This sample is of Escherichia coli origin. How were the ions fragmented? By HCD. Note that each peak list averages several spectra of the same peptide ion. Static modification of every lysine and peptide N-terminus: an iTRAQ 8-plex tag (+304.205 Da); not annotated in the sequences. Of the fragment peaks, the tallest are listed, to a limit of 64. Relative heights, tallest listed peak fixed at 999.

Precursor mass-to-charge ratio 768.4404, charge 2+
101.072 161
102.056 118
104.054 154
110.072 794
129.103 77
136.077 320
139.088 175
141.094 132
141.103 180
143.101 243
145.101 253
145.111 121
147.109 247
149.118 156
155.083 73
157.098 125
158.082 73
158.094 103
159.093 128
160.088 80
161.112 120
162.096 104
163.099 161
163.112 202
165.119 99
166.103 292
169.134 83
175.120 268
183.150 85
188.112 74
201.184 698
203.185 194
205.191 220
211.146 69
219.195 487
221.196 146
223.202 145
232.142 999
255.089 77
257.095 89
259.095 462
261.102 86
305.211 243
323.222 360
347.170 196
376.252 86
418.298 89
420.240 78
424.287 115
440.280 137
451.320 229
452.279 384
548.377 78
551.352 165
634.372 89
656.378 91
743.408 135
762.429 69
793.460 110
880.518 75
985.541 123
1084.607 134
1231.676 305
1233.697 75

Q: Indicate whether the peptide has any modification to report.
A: Yes, modified as follows: deamidation on N9.

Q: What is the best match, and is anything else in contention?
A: FVLESPLVN[Deamidated]GR (99%)

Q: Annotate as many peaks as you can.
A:
| m/z | ion |
|---|---|
| 232.142 | y2 |
| 452.279 | b1 |
| 175.120 | y1 |
| 305.211 | intact tag |
| 347.170 | y3 |
| 551.352 | b2 |
| 743.408 | y7 |
| 1084.607 | y10 |
| 985.541 | y9 |
| 102.056 | immonium E |
| 424.287 | a1 |
| 158.094 | y1-NH3 |
| 656.378 | y6 |
| 880.518 | b5 |

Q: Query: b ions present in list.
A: b1, b2 and b5.